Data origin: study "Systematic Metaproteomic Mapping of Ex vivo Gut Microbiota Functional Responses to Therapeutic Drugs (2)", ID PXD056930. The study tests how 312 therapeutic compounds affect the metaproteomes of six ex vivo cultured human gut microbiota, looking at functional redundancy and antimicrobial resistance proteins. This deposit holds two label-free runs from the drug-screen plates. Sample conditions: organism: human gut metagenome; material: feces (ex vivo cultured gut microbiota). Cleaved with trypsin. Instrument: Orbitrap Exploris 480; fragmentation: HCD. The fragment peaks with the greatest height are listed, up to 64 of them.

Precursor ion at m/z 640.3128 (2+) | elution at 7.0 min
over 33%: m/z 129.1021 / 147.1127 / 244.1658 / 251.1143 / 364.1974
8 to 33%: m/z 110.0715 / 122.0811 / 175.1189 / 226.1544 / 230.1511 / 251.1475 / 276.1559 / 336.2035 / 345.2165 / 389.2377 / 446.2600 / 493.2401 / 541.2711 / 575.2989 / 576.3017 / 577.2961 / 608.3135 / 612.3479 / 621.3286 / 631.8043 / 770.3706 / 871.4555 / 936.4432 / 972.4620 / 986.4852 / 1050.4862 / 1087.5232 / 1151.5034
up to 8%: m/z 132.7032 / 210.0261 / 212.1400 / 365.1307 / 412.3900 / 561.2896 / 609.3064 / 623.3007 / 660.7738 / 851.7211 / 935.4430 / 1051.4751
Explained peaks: 147.1127 (y1 +K), 244.1658 (y2 +P), 345.2165 (y3 +T), 446.2600 (y4 +T), 561.2896 (y5 +D), 935.4430 (y9), 1050.4862 (y10 +D), 1151.5034 (y11 +T), 230.1511 (b2 +KT), 129.1021 (y1-H2O), 226.1544 (y2-H2O), 871.4555 (y9-CH4SO), 986.4852 (y10-CH4SO), 1087.5232 (y11-CH4SO), 212.1400 (b2-H2O), 770.3706 (b8-CH4SO), 972.4620 (b10-CH4SO), 608.3135 (precursor-CH4SO^2), 631.8043 (precursor-NH3^2), 936.4432 (y9 13C)
ID: KTDAGM[+15.9949]VDTTPK
ID confidence: 99%
Calculated monoisotopic mass: 1278.6126 Da; Share of listed intensity explained: 45%; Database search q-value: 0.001; Stretches of unproven order: A4-V7